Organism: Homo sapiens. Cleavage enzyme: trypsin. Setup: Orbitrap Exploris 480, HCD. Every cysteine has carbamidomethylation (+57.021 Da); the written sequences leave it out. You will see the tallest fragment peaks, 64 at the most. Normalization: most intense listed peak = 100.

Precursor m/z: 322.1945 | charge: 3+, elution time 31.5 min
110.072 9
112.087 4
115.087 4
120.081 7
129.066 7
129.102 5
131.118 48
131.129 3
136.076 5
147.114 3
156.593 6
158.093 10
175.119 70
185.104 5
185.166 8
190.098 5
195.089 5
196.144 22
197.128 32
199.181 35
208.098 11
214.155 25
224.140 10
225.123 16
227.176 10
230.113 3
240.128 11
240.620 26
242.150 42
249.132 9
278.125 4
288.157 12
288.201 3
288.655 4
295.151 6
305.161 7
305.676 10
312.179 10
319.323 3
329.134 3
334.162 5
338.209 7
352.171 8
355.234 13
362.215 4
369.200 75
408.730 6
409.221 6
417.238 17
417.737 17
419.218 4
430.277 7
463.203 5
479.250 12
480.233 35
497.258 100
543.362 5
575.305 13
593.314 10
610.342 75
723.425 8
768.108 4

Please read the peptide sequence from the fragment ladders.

Charge 3+ and m/z 322.1945 put the neutral mass of the precursor at 963.562 Da.

The y ladder begins at 19.018 (water plus a proton) and is read from the C-terminus:
y1 175.119: +156.101 = R
y2 312.179: +137.060 = H
y3 369.200: +57.021 = G
y4 497.258: +128.058 = Q
y5 610.342: +113.084 = L/I
y6 723.425: +113.083 = L/I
Gap between the last y ion and the whole peptide (MH+): 241.14 = possibly L/I + Q (order not shown)

Stepping through the b ions from the N-terminus, beginning from a proton (1.007):
b2 242.150: +241.143 = possibly L/I + Q (order not shown)
b3 355.234: +113.084 = L/I

What the steps support is <gap 241.143>LLQGHR; they leave the rest open. Any L could be I.

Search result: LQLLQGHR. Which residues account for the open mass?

- LQ: calculated 241.143, observed 241.143
Calculated mass 963.561 Da; observed 963.562 Da.

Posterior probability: 0.99
Identified fragments: y4 497.26 | y5 610.34 | y3 369.20 | y1 175.12 | b2 242.15 | y4-NH3 480.23 | int. LL-CO 199.18 | y4-NH3^2+ 240.62 | a2 214.16 | y7-NH3^2+ 417.74 | b2-NH3 225.12 | b3 355.23 | y4-H2O 479.25 | b2-H2O 224.14 | y2 312.18 | y5-NH3 593.31 | int. LL 227.18 | y5^2+ 305.68 | y1-NH3 158.09 | immonium H 110.07 | y4^2+ 249.13 | y3-NH3 352.17 | y6 723.43 | b3-NH3 338.21 | y2-NH3 295.15 | y2^2+ 156.59 | int. GH 195.09 | y3^2+ 185.10 | y6^2+ 362.22 | immonium R-NH3 112.09